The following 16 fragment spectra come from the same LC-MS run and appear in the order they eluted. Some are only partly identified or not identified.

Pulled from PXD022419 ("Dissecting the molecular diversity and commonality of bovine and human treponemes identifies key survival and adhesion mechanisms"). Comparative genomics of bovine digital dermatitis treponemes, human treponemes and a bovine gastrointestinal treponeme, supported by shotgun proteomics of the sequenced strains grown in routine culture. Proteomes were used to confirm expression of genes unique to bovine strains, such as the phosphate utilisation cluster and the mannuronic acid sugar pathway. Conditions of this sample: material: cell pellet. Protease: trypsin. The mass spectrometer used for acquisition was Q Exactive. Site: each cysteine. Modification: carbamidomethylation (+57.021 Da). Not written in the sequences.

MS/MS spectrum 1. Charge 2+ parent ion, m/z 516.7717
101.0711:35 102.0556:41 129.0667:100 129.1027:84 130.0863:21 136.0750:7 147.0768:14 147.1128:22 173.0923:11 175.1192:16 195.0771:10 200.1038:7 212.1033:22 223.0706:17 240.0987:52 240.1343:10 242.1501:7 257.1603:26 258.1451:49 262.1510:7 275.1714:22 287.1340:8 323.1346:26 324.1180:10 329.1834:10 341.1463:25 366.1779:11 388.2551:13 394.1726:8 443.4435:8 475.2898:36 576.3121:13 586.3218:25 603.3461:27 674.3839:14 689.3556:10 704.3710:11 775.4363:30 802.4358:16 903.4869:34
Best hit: EQTAQSLQK
Estimated confidence: confident, 99%
Close rivals: none found
Chemical formula: C42H73N13O17
Monoisotopic mass: 1031.5247 Da
Precursor error: +4.0 ppm
Matched intensity: 66%
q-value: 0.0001
Residues whose order the peaks leave open: none
Peaks accounted for:
101.0711 35 Imm-Q
102.0556 41 a1
129.0667 100 unknown
129.1027 84 y1-H2O
130.0863 21 y1-NH3
136.0750 7 unknown
147.0768 14 unknown
147.1128 22 y1
173.0923 11 int TA
175.1192 16 unknown
195.0771 10 unknown
200.1038 7 int AQ
212.1033 22 unknown
223.0706 17 unknown
240.0987 52 b2-H2O
240.1343 10 unknown
242.1501 7 int LQ
257.1603 26 y2-H2O
258.1451 49 y2-NH3
262.1510 7 unknown
275.1714 22 y2
287.1340 8 int AQS
323.1346 26 unknown
324.1180 10 unknown
329.1834 10 y6-NH3^2
341.1463 25 b3-H2O
366.1779 11 unknown
388.2551 13 y3
394.1726 8 unknown
443.4435 8 unknown
475.2898 36 y4
576.3121 13 unknown
586.3218 25 y5-NH3
603.3461 27 y5
674.3839 14 y6
689.3556 10 unknown
704.3710 11 unknown
775.4363 30 y7
802.4358 16 unknown
903.4869 34 y8

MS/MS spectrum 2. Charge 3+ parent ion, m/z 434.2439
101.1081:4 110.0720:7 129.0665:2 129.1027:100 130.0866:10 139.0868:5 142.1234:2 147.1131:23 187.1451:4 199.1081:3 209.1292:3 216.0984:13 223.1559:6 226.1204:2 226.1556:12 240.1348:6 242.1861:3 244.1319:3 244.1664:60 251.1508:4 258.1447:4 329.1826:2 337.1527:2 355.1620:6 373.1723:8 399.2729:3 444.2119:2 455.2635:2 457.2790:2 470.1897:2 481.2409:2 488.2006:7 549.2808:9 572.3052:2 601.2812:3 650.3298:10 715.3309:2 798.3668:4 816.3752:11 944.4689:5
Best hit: IKTNIDEKDPK
Estimated confidence: fairly confident, 90%
Close rivals: none found
Chemical formula: C56H97N15O20
Monoisotopic mass: 1299.7034 Da
Precursor error: +4.9 ppm
Matched intensity: 67%
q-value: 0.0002
Residues whose order the peaks leave open: I1-K2, T3-N4, I5-D9
Peaks accounted for:
101.1081 4 Imm-K
110.0720 7 unknown
129.0665 2 unknown
129.1027 100 y1-H2O
130.0866 10 y1-NH3
139.0868 5 unknown
142.1234 2 unknown
147.1131 23 y1
187.1451 4 unknown
199.1081 3 unknown
209.1292 3 unknown
216.0984 13 unknown
223.1559 6 unknown
226.1204 2 unknown
226.1556 12 y2-H2O
240.1348 6 unknown
242.1861 3 b2
244.1319 3 unknown
244.1664 60 y2
251.1508 4 unknown
258.1447 4 unknown
329.1826 2 int TNI
337.1527 2 unknown
355.1620 6 int DEK-H2O
373.1723 8 int DEK
399.2729 3 unknown
444.2119 2 int TNID
455.2635 2 unknown
457.2790 2 b4
470.1897 2 unknown
481.2409 2 unknown
488.2006 7 int DEKD
549.2808 9 unknown
572.3052 2 unknown
601.2812 3 unknown
650.3298 10 unknown
715.3309 2 unknown
798.3668 4 unknown
816.3752 11 unknown
944.4689 5 unknown

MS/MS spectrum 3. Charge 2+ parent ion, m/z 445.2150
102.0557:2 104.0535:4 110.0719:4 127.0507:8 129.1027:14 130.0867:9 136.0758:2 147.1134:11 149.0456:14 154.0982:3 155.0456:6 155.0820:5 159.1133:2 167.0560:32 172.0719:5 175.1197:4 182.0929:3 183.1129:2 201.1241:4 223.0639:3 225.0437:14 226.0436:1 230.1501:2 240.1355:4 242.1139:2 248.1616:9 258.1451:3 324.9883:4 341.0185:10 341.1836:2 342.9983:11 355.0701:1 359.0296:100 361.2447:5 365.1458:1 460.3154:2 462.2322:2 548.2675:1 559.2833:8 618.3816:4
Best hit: QAMPATDR
Estimated confidence: fairly confident, 90%
Close rivals: none found
Chemical formula: C35H60N12O13S
Monoisotopic mass: 888.4124 Da
Precursor error: +3.5 ppm
Matched intensity: 6%
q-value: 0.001
Residues whose order the peaks leave open: Q1-M3, A5-D7
Peaks accounted for:
102.0557 2 unknown
104.0535 4 Imm-M
110.0719 4 unknown
127.0507 8 unknown
129.1027 14 unknown
130.0867 9 unknown
136.0758 2 unknown
147.1134 11 unknown
149.0456 14 unknown
154.0982 3 unknown
155.0456 6 unknown
155.0820 5 unknown
159.1133 2 unknown
167.0560 32 unknown
172.0719 5 unknown
175.1197 4 y1
182.0929 3 b2-H2O
183.1129 2 unknown
201.1241 4 unknown
223.0639 3 unknown
225.0437 14 unknown
226.0436 1 unknown
230.1501 2 unknown
240.1355 4 unknown
242.1139 2 unknown
248.1616 9 unknown
258.1451 3 unknown
324.9883 4 unknown
341.0185 10 unknown
341.1836 2 unknown
342.9983 11 unknown
355.0701 1 unknown
359.0296 100 unknown
361.2447 5 unknown
365.1458 1 unknown
460.3154 2 unknown
462.2322 2 y4
548.2675 1 unknown
559.2833 8 y5
618.3816 4 unknown

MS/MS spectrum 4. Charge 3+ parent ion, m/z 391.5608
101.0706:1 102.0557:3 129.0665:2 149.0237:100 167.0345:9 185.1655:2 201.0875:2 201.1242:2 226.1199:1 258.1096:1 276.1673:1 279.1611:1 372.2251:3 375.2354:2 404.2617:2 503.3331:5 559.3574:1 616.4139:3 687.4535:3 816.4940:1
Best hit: VEGAEALVTRK
Estimated confidence: fairly confident, 90%
Close rivals: none found
Chemical formula: C50H89N15O17
Monoisotopic mass: 1171.6561 Da
Precursor error: +3.8 ppm
Matched intensity: 13%
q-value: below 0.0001
Residues whose order the peaks leave open: V1-A4, T9-K11
Peaks accounted for:
101.0706 1 unknown
102.0557 3 Imm-E
129.0665 2 unknown
149.0237 100 unknown
167.0345 9 unknown
185.1655 2 unknown
201.0875 2 unknown
201.1242 2 a2
226.1199 1 unknown
258.1096 1 unknown
276.1673 1 unknown
279.1611 1 unknown
372.2251 3 unknown
375.2354 2 unknown
404.2617 2 y3
503.3331 5 y4
559.3574 1 unknown
616.4139 3 y5
687.4535 3 y6
816.4940 1 y7

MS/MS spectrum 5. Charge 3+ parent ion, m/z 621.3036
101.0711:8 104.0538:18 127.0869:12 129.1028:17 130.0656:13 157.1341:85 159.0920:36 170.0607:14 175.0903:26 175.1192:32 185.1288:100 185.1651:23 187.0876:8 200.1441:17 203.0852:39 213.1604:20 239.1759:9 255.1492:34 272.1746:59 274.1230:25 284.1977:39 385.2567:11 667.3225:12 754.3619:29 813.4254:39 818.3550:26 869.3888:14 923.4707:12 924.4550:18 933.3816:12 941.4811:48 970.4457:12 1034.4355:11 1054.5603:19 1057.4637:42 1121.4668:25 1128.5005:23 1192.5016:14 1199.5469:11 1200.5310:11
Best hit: ALVLAMAASTDSGM(+15.99)NTHR
Estimated confidence: fairly confident, 90%
Close rivals: none found
Chemical formula: C75H128N24O27S2
Monoisotopic mass: 1860.8822 Da
Precursor error: +3.6 ppm
Matched intensity: 49%
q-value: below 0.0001
Residues whose order the peaks leave open: A1-L2, L4-A7, S12-H17
Peaks accounted for:
101.0711 8 unknown
104.0538 18 Imm-M
127.0869 12 unknown
129.1028 17 unknown
130.0656 13 unknown
157.1341 85 a2
159.0920 36 unknown
170.0607 14 unknown
175.0903 26 unknown
175.1192 32 y1
185.1288 100 b2
185.1651 23 unknown
187.0876 8 unknown
200.1441 17 unknown
203.0852 39 unknown
213.1604 20 unknown
239.1759 9 unknown
255.1492 34 unknown
272.1746 59 unknown
274.1230 25 int AMA
284.1977 39 b3
385.2567 11 unknown
667.3225 12 unknown
754.3619 29 y7-CH4SO
813.4254 39 unknown
818.3550 26 y7
869.3888 14 y8-CH4SO
923.4707 12 unknown
924.4550 18 unknown
933.3816 12 y8
941.4811 48 unknown
970.4457 12 unknown
1034.4355 11 y9
1054.5603 19 unknown
1057.4637 42 y10-CH4SO
1121.4668 25 y10
1128.5005 23 y11-CH4SO
1192.5016 14 y11
1199.5469 11 y12-CH4SO
1200.5310 11 unknown

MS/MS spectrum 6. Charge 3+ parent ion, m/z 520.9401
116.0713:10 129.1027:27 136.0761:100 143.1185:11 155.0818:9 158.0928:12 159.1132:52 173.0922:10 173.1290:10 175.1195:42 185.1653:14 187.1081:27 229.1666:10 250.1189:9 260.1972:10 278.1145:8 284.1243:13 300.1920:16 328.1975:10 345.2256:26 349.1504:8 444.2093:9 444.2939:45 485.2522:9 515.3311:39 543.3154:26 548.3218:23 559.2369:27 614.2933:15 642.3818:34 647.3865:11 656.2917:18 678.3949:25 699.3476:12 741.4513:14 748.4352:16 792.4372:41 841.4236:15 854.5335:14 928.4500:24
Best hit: AEKDDPINYAVGLR
Estimated confidence: confident, 99%
Close rivals: none found
Chemical formula: C68H109N19O23
Monoisotopic mass: 1559.7944 Da
Precursor error: +2.6 ppm
Matched intensity: 51%
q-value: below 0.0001
Residues whose order the peaks leave open: A1-D4, G12-L13
Peaks accounted for:
116.0713 10 unknown
129.1027 27 unknown
136.0761 100 Imm-Y
143.1185 11 unknown
155.0818 9 unknown
158.0928 12 y1-NH3
159.1132 52 unknown
173.0922 10 a2
173.1290 10 unknown
175.1195 42 y1
185.1653 14 unknown
187.1081 27 unknown
229.1666 10 unknown
250.1189 9 int NY-CO
260.1972 10 unknown
278.1145 8 int NY
284.1243 13 unknown
300.1920 16 unknown
328.1975 10 y3-NH3
345.2256 26 y3
349.1504 8 int NYA
444.2093 9 b4
444.2939 45 y4
485.2522 9 unknown
515.3311 39 y5
543.3154 26 unknown
548.3218 23 unknown
559.2369 27 b5
614.2933 15 unknown
642.3818 34 unknown
647.3865 11 unknown
656.2917 18 b6
678.3949 25 y6
699.3476 12 unknown
741.4513 14 unknown
748.4352 16 unknown
792.4372 41 y7
841.4236 15 unknown
854.5335 14 unknown
928.4500 24 unknown
Probable co-eluting peptide: SVIVVGPELK, 2+, precursor 520.82. Ions: b2 187.1081, y2 260.1972, b3 300.1920, y5 543.3154, y6 642.3818, y7 741.4513, y8 854.5335

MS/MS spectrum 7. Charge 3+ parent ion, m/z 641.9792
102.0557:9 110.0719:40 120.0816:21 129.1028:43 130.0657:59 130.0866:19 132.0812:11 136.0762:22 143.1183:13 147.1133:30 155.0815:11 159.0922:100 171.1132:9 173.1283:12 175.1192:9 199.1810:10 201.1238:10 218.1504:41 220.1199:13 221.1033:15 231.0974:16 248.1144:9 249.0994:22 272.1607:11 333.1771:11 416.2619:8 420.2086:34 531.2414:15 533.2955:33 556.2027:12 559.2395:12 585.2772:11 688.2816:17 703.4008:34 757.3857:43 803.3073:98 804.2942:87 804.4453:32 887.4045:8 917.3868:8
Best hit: QHSSHEDLWTGIISDAK
Estimated confidence: fairly confident, 90%
Close rivals: none found
Chemical formula: C83H126N24O29
Monoisotopic mass: 1922.9123 Da
Precursor error: +1.8 ppm
Matched intensity: 70%
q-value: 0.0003
Residues whose order the peaks leave open: Q1-W9, G11-I12
Peaks accounted for:
102.0557 9 Imm-E
110.0719 40 Imm-H
120.0816 21 unknown
129.1028 43 y1-H2O
130.0657 59 unknown
130.0866 19 y1-NH3
132.0812 11 unknown
136.0762 22 unknown
143.1183 13 int GI-CO
147.1133 30 y1
155.0815 11 unknown
159.0922 100 Imm-W
171.1132 9 int GI
173.1283 12 unknown
175.1192 9 unknown
199.1810 10 unknown
201.1238 10 y2-NH3
218.1504 41 y2
220.1199 13 unknown
221.1033 15 unknown
231.0974 16 unknown
248.1144 9 b2-H2O
249.0994 22 b2-NH3
272.1607 11 int TGI
333.1771 11 y3
416.2619 8 unknown
420.2086 34 y4
531.2414 15 unknown
533.2955 33 y5
556.2027 12 unknown
559.2395 12 b5-H2O
585.2772 11 unknown
688.2816 17 b6-H2O
703.4008 34 y7
757.3857 43 unknown
803.3073 98 b7-H2O
804.2942 87 b7-NH3
804.4453 32 y8
887.4045 8 unknown
917.3868 8 unknown

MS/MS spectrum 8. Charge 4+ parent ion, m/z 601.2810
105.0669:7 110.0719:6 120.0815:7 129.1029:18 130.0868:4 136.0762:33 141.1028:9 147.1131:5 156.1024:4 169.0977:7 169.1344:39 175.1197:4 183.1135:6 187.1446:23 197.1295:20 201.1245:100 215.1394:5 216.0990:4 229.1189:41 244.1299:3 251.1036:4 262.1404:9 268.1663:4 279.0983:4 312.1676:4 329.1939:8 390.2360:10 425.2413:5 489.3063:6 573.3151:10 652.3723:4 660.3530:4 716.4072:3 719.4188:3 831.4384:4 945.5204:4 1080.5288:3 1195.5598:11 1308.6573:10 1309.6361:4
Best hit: KHEDLDVYDYDVSYSPFPGR
Estimated confidence: tentative, 60%
Close rivals: anything else, tentative, 40%
Peaks accounted for:
105.0669 7 unknown
110.0719 6 Imm-H
120.0815 7 Imm-F
129.1029 18 unknown
130.0868 4 unknown
136.0762 33 Imm-Y
141.1028 9 unknown
147.1131 5 unknown
156.1024 4 unknown
169.0977 7 unknown
169.1344 39 unknown
175.1197 4 y1
183.1135 6 unknown
187.1446 23 unknown
197.1295 20 unknown
201.1245 100 unknown
215.1394 5 unknown
216.0990 4 unknown
229.1189 41 unknown
244.1299 3 unknown
251.1036 4 unknown
262.1404 9 unknown
268.1663 4 unknown
279.0983 4 unknown
312.1676 4 y3-NH3
329.1939 8 y3
390.2360 10 unknown
425.2413 5 unknown
489.3063 6 unknown
573.3151 10 y5
652.3723 4 unknown
660.3530 4 y6
716.4072 3 unknown
719.4188 3 unknown
831.4384 4 unknown
945.5204 4 unknown
1080.5288 3 unknown
1195.5598 11 unknown
1308.6573 10 unknown
1309.6361 4 unknown
Probable co-eluting peptide: DLAPVLDEANNYVKDK, 3+, precursor 601.98. Ions: y1 147.1131, b2 229.1189, y2 262.1404, y3 390.2360, y4 489.3063, y9 1080.5288, y10 1195.5598

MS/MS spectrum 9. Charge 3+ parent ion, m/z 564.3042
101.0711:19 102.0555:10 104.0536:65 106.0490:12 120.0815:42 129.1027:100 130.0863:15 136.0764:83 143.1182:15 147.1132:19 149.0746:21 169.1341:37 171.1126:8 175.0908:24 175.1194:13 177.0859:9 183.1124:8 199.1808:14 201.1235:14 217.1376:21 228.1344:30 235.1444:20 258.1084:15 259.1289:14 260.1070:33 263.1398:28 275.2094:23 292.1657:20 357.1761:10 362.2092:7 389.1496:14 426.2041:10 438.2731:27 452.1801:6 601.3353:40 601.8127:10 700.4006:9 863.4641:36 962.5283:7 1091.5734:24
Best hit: GGLLMQEVYVYYKK
Estimated confidence: confident, 99%
Close rivals: none found
Chemical formula: C80H123N17O21S
Monoisotopic mass: 1689.8800 Da
Precursor error: +6.4 ppm
Matched intensity: 75%
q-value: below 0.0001
Residues whose order the peaks leave open: G1-L3, L4-Q6
Peaks accounted for:
101.0711 19 Imm-Q
102.0555 10 Imm-E
104.0536 65 Imm-M
106.0490 12 unknown
120.0815 42 unknown
129.1027 100 y1-H2O
130.0863 15 y1-NH3
136.0764 83 Imm-Y
143.1182 15 int GL-CO
147.1132 19 y1
149.0746 21 unknown
169.1341 37 unknown
171.1126 8 int GL
175.0908 24 unknown
175.1194 13 unknown
177.0859 9 unknown
183.1124 8 unknown
199.1808 14 unknown
201.1235 14 unknown
217.1376 21 unknown
228.1344 30 b3
235.1444 20 int VY-CO
258.1084 15 int QE
259.1289 14 unknown
260.1070 33 int MQ
263.1398 28 int VY
275.2094 23 y2
292.1657 20 int YK
357.1761 10 int QEV
362.2092 7 int VYV
389.1496 14 int MQE
426.2041 10 int YVY
438.2731 27 y3
452.1801 6 unknown
601.3353 40 y4
601.8127 10 y9-NH3^2
700.4006 9 y5
863.4641 36 y6
962.5283 7 y7
1091.5734 24 y8

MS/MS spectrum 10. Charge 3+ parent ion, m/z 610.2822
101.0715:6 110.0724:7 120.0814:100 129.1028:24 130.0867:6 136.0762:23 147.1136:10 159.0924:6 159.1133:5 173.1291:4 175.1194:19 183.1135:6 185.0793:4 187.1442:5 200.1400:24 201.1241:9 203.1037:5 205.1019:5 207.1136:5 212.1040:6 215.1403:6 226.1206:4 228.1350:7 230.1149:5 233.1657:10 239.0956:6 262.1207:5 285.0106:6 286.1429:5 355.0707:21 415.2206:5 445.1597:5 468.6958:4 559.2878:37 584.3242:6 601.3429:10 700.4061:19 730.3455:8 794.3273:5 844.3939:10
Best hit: NLNDFSFFNGNPSAER
Estimated confidence: fairly confident, 90%
Close rivals: none found
Chemical formula: C80H113N23O27
Monoisotopic mass: 1827.8176 Da
Precursor error: +3.9 ppm
Matched intensity: 47%
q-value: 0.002
Residues whose order the peaks leave open: N1-L2, N3-F8, G10-N11, P12-E15
Peaks accounted for:
101.0715 6 unknown
110.0724 7 unknown
120.0814 100 Imm-F
129.1028 24 unknown
130.0867 6 unknown
136.0762 23 unknown
147.1136 10 unknown
159.0924 6 unknown
159.1133 5 unknown
173.1291 4 unknown
175.1194 19 y1
183.1135 6 unknown
185.0793 4 unknown
187.1442 5 unknown
200.1400 24 a2
201.1241 9 unknown
203.1037 5 unknown
205.1019 5 unknown
207.1136 5 unknown
212.1040 6 int NP
215.1403 6 unknown
226.1206 4 unknown
228.1350 7 b2
230.1149 5 unknown
233.1657 10 unknown
239.0956 6 unknown
262.1207 5 int FN
285.0106 6 unknown
286.1429 5 unknown
355.0707 21 unknown
415.2206 5 unknown
445.1597 5 unknown
468.6958 4 unknown
559.2878 37 y5
584.3242 6 unknown
601.3429 10 unknown
700.4061 19 unknown
730.3455 8 y7
794.3273 5 unknown
844.3939 10 y8

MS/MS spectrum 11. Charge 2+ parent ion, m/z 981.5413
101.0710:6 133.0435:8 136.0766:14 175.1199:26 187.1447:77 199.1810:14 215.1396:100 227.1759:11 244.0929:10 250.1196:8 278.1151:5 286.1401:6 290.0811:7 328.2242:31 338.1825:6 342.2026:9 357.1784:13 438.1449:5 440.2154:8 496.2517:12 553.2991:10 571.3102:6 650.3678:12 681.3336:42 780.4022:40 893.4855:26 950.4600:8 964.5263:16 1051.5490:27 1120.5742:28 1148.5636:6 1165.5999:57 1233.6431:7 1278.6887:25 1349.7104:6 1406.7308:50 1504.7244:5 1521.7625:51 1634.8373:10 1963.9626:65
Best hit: TIIIDGALNSAIVGQSAYR
Estimated confidence: confident, 99%
Close rivals: none found
Chemical formula: C86H144N24O28
Monoisotopic mass: 1961.0582 Da
Precursor error: +5.0 ppm
Matched intensity: 80%
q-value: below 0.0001
Residues whose order the peaks leave open: T1-I2, G14-Q15, S16-A17
Peaks accounted for:
101.0710 6 Imm-Q
133.0435 8 unknown
136.0766 14 Imm-Y
175.1199 26 y1
187.1447 77 a2
199.1810 14 int II-CO
215.1396 100 b2
227.1759 11 int II
244.0929 10 int DGA
250.1196 8 unknown
278.1151 5 unknown
286.1401 6 int IDG
290.0811 7 unknown
328.2242 31 b3
338.1825 6 y2
342.2026 9 int IID
357.1784 13 int IDGA
438.1449 5 unknown
440.2154 8 unknown
496.2517 12 y4
553.2991 10 unknown
571.3102 6 unknown
650.3678 12 unknown
681.3336 42 y6
780.4022 40 y7
893.4855 26 y8
950.4600 8 unknown
964.5263 16 y9
1051.5490 27 y10
1120.5742 28 unknown
1148.5636 6 y11-NH3
1165.5999 57 y11
1233.6431 7 unknown
1278.6887 25 y12
1349.7104 6 y13
1406.7308 50 y14
1504.7244 5 y15-NH3
1521.7625 51 y15
1634.8373 10 y16
1963.9626 65 unknown

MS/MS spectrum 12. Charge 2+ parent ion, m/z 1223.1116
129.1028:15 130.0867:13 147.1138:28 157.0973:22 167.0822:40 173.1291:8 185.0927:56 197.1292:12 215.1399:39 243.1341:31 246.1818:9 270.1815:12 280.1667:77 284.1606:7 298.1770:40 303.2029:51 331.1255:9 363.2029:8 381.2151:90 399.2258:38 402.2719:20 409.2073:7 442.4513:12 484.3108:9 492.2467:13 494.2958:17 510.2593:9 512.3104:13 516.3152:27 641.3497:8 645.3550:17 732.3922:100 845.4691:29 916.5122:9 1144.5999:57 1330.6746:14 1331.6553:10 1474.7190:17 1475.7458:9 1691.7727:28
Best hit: LEPSLTLGCGSWGGNAISENVGVK
Estimated confidence: confident, 99%
Close rivals: none found
Chemical formula: C105H169N29O36S
Monoisotopic mass: 2444.2006 Da
Precursor error: +3.3 ppm
Matched intensity: 79%
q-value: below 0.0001
Residues whose order the peaks leave open: L1-E2, P3-T6, G8-C9, G10-S11, G13-N15
Peaks accounted for:
129.1028 15 y1-H2O
130.0867 13 y1-NH3
147.1138 28 y1
157.0973 22 int VG
167.0822 40 int PS-H2O
173.1291 8 unknown
185.0927 56 int PS
197.1292 12 unknown
215.1399 39 a2
243.1341 31 b2
246.1818 9 y2
270.1815 12 unknown
280.1667 77 int PSL-H2O
284.1606 7 unknown
298.1770 40 int PSL
303.2029 51 y3
331.1255 9 int SEN
363.2029 8 unknown
381.2151 90 unknown
399.2258 38 int PSLT
402.2719 20 y4
409.2073 7 b4-H2O
442.4513 12 unknown
484.3108 9 unknown
492.2467 13 unknown
494.2958 17 unknown
510.2593 9 unknown
512.3104 13 int PSLTL
516.3152 27 y5
641.3497 8 b6
645.3550 17 y6
732.3922 100 y7
845.4691 29 y8
916.5122 9 y9
1144.5999 57 y12
1330.6746 14 y13
1331.6553 10 unknown
1474.7190 17 y15
1475.7458 9 unknown
1691.7727 28 y17

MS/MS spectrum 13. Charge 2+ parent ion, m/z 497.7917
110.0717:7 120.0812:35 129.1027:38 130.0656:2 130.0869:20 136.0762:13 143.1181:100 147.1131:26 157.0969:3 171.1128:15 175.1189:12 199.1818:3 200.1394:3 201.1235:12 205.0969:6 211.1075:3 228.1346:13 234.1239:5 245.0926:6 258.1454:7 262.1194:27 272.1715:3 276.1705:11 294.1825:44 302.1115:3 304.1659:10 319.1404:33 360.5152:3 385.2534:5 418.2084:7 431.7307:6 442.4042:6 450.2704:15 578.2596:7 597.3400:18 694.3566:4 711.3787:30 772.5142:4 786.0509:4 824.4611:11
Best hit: GLINFGVFK
Estimated confidence: confident, 99%
Close rivals: none found
Chemical formula: C49H75N11O11
Monoisotopic mass: 993.5648 Da
Precursor error: +4.1 ppm
Matched intensity: 82%
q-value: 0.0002
Residues whose order the peaks leave open: G1-L2, G6-V7
Peaks accounted for:
110.0717 7 unknown
120.0812 35 Imm-F
129.1027 38 y1-H2O
130.0656 2 unknown
130.0869 20 y1-NH3
136.0762 13 unknown
143.1181 100 a2
147.1131 26 y1
157.0969 3 int GV
171.1128 15 b2
175.1189 12 unknown
199.1818 3 unknown
200.1394 3 int IN-CO
201.1235 12 unknown
205.0969 6 int FG
211.1075 3 unknown
228.1346 13 int IN
234.1239 5 int NF-CO
245.0926 6 unknown
258.1454 7 unknown
262.1194 27 int NF
272.1715 3 unknown
276.1705 11 y2-H2O
294.1825 44 y2
302.1115 3 unknown
304.1659 10 int FGV
319.1404 33 int NFG
360.5152 3 unknown
385.2534 5 unknown
418.2084 7 int NFGV
431.7307 6 unknown
442.4042 6 unknown
450.2704 15 y4
578.2596 7 unknown
597.3400 18 y5
694.3566 4 y6-NH3
711.3787 30 y6
772.5142 4 unknown
786.0509 4 unknown
824.4611 11 y7

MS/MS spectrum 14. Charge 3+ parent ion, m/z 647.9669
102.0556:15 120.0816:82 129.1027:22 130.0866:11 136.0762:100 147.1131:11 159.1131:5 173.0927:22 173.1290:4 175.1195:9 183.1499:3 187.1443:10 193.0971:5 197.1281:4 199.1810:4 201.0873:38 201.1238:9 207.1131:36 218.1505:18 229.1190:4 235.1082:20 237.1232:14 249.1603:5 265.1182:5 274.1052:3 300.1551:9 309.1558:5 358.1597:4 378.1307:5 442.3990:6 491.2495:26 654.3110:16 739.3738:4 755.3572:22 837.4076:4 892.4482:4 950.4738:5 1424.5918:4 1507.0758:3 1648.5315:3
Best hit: AEVYSFDDFLTYGSEAK
Estimated confidence: fairly confident, 90%
Close rivals: none found
Chemical formula: C89H124N18O31
Monoisotopic mass: 1940.8680 Da
Precursor error: +5.6 ppm
Matched intensity: 84%
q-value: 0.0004
Residues whose order the peaks leave open: A1-E2, Y4-L10, G13-E15
Peaks accounted for:
102.0556 15 Imm-E
120.0816 82 Imm-F
129.1027 22 y1-H2O
130.0866 11 y1-NH3
136.0762 100 Imm-Y
147.1131 11 y1
159.1131 5 unknown
173.0927 22 a2
173.1290 4 unknown
175.1195 9 unknown
183.1499 3 unknown
187.1443 10 unknown
193.0971 5 unknown
197.1281 4 unknown
199.1810 4 unknown
201.0873 38 b2
201.1238 9 y2-NH3
207.1131 36 int SF-CO
218.1505 18 y2
229.1190 4 int EV
235.1082 20 int SF
237.1232 14 y5-H2O^2
249.1603 5 unknown
265.1182 5 int TY
274.1052 3 int GSE
300.1551 9 b3
309.1558 5 unknown
358.1597 4 unknown
378.1307 5 int FDD
442.3990 6 unknown
491.2495 26 y5
654.3110 16 y6
739.3738 4 unknown
755.3572 22 y7
837.4076 4 unknown
892.4482 4 unknown
950.4738 5 unknown
1424.5918 4 unknown
1507.0758 3 unknown
1648.5315 3 unknown

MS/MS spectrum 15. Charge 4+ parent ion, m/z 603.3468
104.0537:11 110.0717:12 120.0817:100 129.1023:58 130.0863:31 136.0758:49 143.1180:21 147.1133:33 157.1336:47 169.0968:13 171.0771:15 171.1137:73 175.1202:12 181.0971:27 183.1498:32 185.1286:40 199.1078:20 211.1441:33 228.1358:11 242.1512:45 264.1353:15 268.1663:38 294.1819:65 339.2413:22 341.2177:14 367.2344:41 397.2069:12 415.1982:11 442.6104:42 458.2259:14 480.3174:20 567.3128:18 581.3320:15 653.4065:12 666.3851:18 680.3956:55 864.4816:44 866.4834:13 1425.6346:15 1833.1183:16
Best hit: IAEPLGVIAGIVPTTNPTSTAIFK
Estimated confidence: fairly confident, 90%
Close rivals: none found
Chemical formula: C111H184N26O33
Monoisotopic mass: 2409.3519 Da
Precursor error: +2.6 ppm
Matched intensity: 58%
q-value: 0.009
Residues whose order the peaks leave open: I1-A2, E3-G6, I8-N16, P17-T18, S19-I22
Peaks accounted for:
104.0537 11 unknown
110.0717 12 unknown
120.0817 100 Imm-F
129.1023 58 y1-H2O
130.0863 31 y1-NH3
136.0758 49 unknown
143.1180 21 unknown
147.1133 33 y1
157.1336 47 a2
169.0968 13 unknown
171.0771 15 unknown
171.1137 73 unknown
175.1202 12 unknown
181.0971 27 unknown
183.1498 32 unknown
185.1286 40 b2
199.1078 20 unknown
211.1441 33 unknown
228.1358 11 unknown
242.1512 45 int IAG
264.1353 15 unknown
268.1663 38 int PLG
294.1819 65 y2
339.2413 22 unknown
341.2177 14 int GVIA
367.2344 41 int PLGV
397.2069 12 int EPLG
415.1982 11 unknown
442.6104 42 unknown
458.2259 14 int PTSTA
480.3174 20 int PLGVI
567.3128 18 unknown
581.3320 15 b6
653.4065 12 unknown
666.3851 18 y6
680.3956 55 b7
864.4816 44 y8
866.4834 13 unknown
1425.6346 15 unknown
1833.1183 16 unknown

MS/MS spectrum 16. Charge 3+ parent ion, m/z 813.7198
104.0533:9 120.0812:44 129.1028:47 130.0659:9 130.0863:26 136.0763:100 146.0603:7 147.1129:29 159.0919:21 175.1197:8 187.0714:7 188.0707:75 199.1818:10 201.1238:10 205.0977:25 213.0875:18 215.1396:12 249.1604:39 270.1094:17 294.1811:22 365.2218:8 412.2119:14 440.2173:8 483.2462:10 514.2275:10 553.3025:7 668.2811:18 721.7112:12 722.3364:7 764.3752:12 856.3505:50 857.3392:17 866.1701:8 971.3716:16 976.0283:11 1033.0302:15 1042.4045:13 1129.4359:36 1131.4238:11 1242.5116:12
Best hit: ELNTIDGPMIIISADGMCEFGR
Estimated confidence: fairly confident, 90%
Close rivals: none found
Chemical formula: C103H167N27O35S3
Monoisotopic mass: 2438.1280 Da
Precursor error: +3.9 ppm
Matched intensity: 30%
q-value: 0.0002
Residues whose order the peaks leave open: E1-I11, G16-M17, C18-G21
Peaks accounted for:
104.0533 9 Imm-M
120.0812 44 Imm-F
129.1028 47 unknown
130.0659 9 unknown
130.0863 26 unknown
136.0763 100 unknown
146.0603 7 unknown
147.1129 29 unknown
159.0919 21 unknown
175.1197 8 y1
187.0714 7 unknown
188.0707 75 unknown
199.1818 10 unknown
201.1238 10 unknown
205.0977 25 unknown
213.0875 18 unknown
215.1396 12 a2
249.1604 39 unknown
270.1094 17 int DGP
294.1811 22 unknown
365.2218 8 unknown
412.2119 14 unknown
440.2173 8 b4-H2O
483.2462 10 unknown
514.2275 10 unknown
553.3025 7 b5-H2O
668.2811 18 y5
721.7112 12 unknown
722.3364 7 unknown
764.3752 12 unknown
856.3505 50 y7
857.3392 17 unknown
866.1701 8 unknown
971.3716 16 y8
976.0283 11 unknown
1033.0302 15 unknown
1042.4045 13 y9
1129.4359 36 y10
1131.4238 11 unknown
1242.5116 12 y11